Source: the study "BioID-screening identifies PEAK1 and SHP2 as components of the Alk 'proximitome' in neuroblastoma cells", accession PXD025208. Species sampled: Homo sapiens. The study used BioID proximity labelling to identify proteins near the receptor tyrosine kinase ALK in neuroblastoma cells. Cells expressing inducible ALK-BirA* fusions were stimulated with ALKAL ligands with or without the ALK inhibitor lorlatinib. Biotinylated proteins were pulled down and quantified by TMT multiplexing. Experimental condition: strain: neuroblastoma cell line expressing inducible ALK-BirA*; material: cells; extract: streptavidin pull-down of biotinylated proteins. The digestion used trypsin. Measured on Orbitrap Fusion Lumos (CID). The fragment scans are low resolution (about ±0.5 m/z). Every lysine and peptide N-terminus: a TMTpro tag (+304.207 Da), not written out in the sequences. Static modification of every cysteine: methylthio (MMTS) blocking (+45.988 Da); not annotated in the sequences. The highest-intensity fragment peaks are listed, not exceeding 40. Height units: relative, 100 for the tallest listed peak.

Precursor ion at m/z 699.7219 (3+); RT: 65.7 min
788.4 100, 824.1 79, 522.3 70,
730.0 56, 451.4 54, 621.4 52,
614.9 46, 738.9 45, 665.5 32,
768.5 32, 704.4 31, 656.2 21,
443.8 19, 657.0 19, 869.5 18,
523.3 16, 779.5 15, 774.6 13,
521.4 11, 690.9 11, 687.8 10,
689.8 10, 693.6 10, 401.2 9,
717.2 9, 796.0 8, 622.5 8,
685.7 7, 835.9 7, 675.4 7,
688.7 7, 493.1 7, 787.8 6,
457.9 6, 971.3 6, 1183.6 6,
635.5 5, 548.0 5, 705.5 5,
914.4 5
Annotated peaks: 451.4 (y1) | 522.3 (y2) | 621.4 (y3) | 768.5 (y4) | 869.5 (y5) | 1183.6 (y8) | 704.4 (b3) | 401.2 (b4++) | 914.4 (b5) | 457.9 (b5++) | 614.9 (b8++) | 665.5 (b9++) | 738.9 (b10++) | 788.4 (b11++) | 824.1 (b12++) | 656.2 (b9-H2O++) | 730.0 (b10-H2O++) | 779.5 (b11-H2O++) | 693.6 (p-H2O+++) | 523.3 (y2 13C) | 622.5 (y3 13C) | 705.5 (b3 13C)
Proposed peptide: CLHPLANETFVAK - firm
Modifications: only the fixed ones
Molecular formula: C82[13C]14H155N19[15N]4O24S2
Explained intensity: 81%
Bonds covered: 8 of 12
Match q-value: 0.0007
From protein: Four and a half LIM domains protein 1 (FHL1, Q13642)
Position in protein: 71-83
Order not shown by the fragments: C1-H3, A6-E8